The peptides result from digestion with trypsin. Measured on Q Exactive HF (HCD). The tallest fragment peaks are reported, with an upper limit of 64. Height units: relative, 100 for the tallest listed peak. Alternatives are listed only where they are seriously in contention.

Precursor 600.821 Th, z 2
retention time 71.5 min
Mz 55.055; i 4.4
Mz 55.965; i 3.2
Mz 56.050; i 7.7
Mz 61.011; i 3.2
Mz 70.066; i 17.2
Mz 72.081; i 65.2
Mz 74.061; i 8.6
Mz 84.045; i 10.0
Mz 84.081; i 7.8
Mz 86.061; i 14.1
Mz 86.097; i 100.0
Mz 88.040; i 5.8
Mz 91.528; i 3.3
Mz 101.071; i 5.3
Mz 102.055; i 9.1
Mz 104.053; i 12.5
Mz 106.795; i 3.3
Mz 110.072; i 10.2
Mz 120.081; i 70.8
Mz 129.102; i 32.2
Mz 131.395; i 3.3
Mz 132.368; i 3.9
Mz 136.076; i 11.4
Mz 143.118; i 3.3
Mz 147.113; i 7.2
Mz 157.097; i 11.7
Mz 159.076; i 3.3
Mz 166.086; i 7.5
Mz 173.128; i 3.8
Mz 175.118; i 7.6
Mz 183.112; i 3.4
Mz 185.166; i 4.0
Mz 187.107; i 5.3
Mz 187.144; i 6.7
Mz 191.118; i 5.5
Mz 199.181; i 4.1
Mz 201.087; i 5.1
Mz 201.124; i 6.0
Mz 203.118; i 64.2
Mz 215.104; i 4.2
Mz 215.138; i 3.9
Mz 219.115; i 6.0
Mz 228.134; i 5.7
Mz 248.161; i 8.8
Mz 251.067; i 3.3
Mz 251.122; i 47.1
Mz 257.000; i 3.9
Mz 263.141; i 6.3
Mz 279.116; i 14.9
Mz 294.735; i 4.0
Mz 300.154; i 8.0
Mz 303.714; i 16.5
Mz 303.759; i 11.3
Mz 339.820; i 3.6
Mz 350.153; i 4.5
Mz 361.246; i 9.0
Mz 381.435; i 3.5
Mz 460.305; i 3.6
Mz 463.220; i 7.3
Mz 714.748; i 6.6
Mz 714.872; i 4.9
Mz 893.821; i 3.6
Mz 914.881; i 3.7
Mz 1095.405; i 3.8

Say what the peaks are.
imm(V) = 72.08, imm(T) = 74.06, imm(E-H2O) = 84.05, imm(K-NH3) = 84.08, imm(L/I) = 86.10, imm(E) = 102.06, imm(M) = 104.05, imm(F) = 120.08, y(1)-H2O = 129.10, imm(Y) = 136.08, y(1) = 147.11, int(LT-CO) = 187.14, int(AE) = 201.09, int(LT) = 215.14, y(2) = 248.16, a(2) = 251.12, int(VY) = 263.14, b(2) = 279.12, int(AEV) = 300.15, b(3) = 350.15, y(3) = 361.25, y(4) = 460.31, int(AEVY) = 463.22

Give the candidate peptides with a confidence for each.
FMAEVYVLTK (prob. 98%)

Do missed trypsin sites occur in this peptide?
Zero missed sites.